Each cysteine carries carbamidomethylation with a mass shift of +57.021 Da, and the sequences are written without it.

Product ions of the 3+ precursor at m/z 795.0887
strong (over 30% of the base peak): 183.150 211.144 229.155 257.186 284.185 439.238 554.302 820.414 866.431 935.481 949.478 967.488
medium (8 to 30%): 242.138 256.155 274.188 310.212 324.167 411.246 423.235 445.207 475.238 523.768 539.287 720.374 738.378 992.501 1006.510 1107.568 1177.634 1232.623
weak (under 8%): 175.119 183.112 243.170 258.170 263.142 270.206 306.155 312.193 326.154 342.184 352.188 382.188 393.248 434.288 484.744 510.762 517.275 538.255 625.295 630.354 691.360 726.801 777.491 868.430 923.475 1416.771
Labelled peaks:
554.30,y5
211.14,y2-H2O
967.49,b9
935.48,y8
439.24,y4-H2O
949.48,b9-H2O
866.43,b8
229.16,y2
1107.57,y10
738.38,b7
475.24,b9-H2O^2
324.17,b3
523.77,b10-H2O^2
720.37,b7-H2O
310.21,internal-PLV
1006.51,y9
423.24,b4
326.15,internal-PPM
625.30,b6
691.36,y6
382.19,internal-PFH
306.16,b3-H2O
312.19,internal-TPL
1416.77,y13
342.18,y3-H2O
Proposed peptide: VSHVDSLQTPLVTAPFHPPMLP
Confidence: 0.99
Runners-up: n/a
Modified residues: none
Formula: C110H171N27O30S
Error: +1.5 ppm
Matched intensity: 57%
Bond coverage: 12 of 21
Taxon: Myxococcus xanthus
Neutral mass: 2382.244 Da

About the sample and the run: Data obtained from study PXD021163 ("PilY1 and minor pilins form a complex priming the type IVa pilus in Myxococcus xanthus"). Species of origin: Myxococcus xanthus DK 1622. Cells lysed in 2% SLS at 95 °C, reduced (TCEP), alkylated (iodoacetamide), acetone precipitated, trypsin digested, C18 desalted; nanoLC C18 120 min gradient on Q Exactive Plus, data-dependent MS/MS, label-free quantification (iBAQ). Conditions of this sample: strain: DK1622 derivative. The proteins underwent trypsin digestion.